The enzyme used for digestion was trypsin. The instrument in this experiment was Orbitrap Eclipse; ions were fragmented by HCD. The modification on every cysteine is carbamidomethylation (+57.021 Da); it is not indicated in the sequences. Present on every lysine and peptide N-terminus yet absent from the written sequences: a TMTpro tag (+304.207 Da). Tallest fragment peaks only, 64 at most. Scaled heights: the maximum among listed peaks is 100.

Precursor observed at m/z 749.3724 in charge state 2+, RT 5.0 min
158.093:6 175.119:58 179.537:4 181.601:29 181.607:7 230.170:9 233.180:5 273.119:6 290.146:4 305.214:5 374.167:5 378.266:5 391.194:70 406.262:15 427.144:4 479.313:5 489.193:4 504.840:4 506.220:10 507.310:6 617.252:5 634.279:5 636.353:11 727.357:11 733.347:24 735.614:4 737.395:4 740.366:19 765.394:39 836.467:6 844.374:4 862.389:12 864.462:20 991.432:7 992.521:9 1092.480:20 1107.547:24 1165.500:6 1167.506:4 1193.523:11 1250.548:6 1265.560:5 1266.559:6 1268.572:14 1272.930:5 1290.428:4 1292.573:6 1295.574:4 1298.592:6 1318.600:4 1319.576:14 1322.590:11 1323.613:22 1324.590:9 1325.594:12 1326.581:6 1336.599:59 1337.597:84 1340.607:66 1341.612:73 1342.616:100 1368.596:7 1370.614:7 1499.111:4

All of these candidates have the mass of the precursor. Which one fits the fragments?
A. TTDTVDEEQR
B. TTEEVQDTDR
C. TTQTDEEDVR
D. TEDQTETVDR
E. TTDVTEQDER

B. Counting the matched b and y ions gives 6 for A, 17 for B, 6 for C, 5 for D and 6 for E.

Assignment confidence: 99%
Ion assignments: 175.119 -> y1 | 290.146 -> y2 | 391.194 -> y3 | 506.220 -> y4 | 634.279 -> y5 | 733.347 -> y6 | 862.389 -> y7 | 991.432 -> y8 | 1092.480 -> y9 | 406.262 -> b1 | 507.310 -> b2 | 636.353 -> b3 | 765.394 -> b4 | 864.462 -> b5 | 992.521 -> b6 | 1107.547 -> b7 | 1323.613 -> b9 | 158.093 -> y1-NH3 | 273.119 -> y2-NH3 | 374.167 -> y3-NH3 | 489.193 -> y4-NH3 | 617.252 -> y5-NH3 | 844.374 -> y7-H2O | 378.266 -> a1 | 479.313 -> a2 | 737.395 -> a4 | 836.467 -> a5 | 740.366 -> p-H2O++ | 305.214 -> whole tag